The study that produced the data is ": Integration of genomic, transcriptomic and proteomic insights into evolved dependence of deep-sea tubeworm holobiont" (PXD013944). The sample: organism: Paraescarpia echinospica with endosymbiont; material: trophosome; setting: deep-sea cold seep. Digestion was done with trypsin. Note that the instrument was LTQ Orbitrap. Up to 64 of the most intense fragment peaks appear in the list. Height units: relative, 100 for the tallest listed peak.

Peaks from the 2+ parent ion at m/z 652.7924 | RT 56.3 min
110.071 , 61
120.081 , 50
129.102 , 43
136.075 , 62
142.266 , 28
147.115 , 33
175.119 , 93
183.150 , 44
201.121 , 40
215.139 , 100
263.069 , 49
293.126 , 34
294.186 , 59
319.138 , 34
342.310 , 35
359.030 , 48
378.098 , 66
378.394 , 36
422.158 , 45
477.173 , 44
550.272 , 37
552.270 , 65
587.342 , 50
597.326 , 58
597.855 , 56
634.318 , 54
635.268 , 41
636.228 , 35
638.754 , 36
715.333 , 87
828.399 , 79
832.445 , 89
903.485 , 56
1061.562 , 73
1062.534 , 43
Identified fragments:
| m/z | ion |
|---|---|
| 147.12 | y1 |
| 294.19 | y2 |
| 552.27 | y4 |
| 715.33 | y5 |
| 828.40 | y6 |
| 263.07 | b2 |
| 378.10 | b3 |
| 477.17 | b4 |
| 129.10 | y1-H2O |
| 422.16 | internal-YEE |
| 120.08 | F immonium |
| 136.08 | Y immonium |
Peptide: M[Oxidation]DDVIYEEFK
Confidence: very high
Mods: oxidation on M1
Elemental formula: C58H85N11O21S
Calculated mass: 1303.5642 Da
Precursor mass error: +4.6 ppm
Matched intensity: 37%
Cleavages seen: 7 of 9
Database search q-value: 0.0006
Residues whose order the peaks leave open: M1-D2